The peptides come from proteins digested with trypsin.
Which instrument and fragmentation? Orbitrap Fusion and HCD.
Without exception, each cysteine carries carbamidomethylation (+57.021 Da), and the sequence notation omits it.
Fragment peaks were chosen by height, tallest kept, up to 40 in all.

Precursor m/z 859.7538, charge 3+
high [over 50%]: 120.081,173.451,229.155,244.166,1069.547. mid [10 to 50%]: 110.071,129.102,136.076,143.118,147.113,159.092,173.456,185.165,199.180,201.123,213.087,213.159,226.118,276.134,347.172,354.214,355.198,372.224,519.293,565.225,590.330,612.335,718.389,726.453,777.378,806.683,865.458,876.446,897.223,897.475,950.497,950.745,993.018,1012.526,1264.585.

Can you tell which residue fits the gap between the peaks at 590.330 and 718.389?
The peaks are 128.059 apart, matching glutamine (Q) with residue mass 128.059.

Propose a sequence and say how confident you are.
YTDGQVLVWSDMLGFFQAFQPK [99%]

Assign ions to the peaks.
147.113 y1
244.166 y2
372.224 y3
519.293 y4
590.330 y5
718.389 y6
865.458 y7
1012.526 y8
1069.547 y9
565.225 b5
777.378 b7
876.446 b8
1264.585 b11
129.102 y1-H2O
354.214 y3-H2O
355.198 y3-NH3
185.165 int(VL-CO)
213.159 int(VL)
226.118 int(QP)
276.134 int(FQ)
347.172 int(FQA)
120.081 imm. F
136.076 imm. Y
159.092 imm. W

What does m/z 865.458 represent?
You are looking at y7 at m/z 865.458, which corresponds to the last 7 residues (FQAFQPK), charge 1+.